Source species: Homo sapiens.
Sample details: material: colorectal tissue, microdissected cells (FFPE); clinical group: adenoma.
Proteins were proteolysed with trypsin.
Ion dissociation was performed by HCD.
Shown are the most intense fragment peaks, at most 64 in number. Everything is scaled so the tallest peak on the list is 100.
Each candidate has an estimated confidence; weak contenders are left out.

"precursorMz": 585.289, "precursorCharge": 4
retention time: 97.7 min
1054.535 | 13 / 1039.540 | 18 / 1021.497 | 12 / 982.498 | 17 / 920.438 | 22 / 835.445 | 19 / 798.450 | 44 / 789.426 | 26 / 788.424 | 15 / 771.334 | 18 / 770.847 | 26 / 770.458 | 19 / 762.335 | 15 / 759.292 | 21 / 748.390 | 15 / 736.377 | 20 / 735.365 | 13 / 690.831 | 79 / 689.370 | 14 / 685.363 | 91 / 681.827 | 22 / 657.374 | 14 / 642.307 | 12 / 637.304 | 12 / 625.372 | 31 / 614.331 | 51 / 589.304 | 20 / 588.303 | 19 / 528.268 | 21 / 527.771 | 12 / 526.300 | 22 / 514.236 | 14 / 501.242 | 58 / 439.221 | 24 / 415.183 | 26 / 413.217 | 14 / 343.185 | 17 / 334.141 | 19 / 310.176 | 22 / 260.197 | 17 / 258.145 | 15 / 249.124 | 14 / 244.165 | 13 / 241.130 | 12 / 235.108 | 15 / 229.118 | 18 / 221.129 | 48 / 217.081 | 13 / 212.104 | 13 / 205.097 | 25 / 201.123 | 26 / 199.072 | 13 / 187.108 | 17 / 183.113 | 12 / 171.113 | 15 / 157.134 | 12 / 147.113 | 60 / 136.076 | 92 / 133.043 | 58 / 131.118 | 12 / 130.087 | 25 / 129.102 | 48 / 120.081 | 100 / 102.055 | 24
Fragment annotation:
102.055  imm(E)
129.102  y1-H2O
130.087  y1-NH3
133.043  imm(C(cam))
136.076  imm(Y)
147.113  y1
201.123  internal EV-CO
212.104  internal PN
229.118  internal EV
258.145  y2-H2O
343.185  b6 2+
439.221  y3
501.242  b4
514.236  y12 3+
527.771  y8 2+
528.268  b9 2+
614.331  b5
642.307  y10 2+
657.374  a6
681.827  y11-H2O 2+
685.363  b6
689.370  y5
690.831  y11 2+
762.335  y12-NH3 2+
770.458  a7
770.847  y12 2+
788.424  y6
798.450  b7
1054.535  y8
Best match: DRTQIAIC(cam)PNN(deam)HEVHIYEK (possible, 55%); else DRTQIAIC(cam)PN(deam)NHEVHIYEK (possible, 45%)
Too few site-determining ions to place the modification firmly.
Precursor neutral mass: 2337.127 Da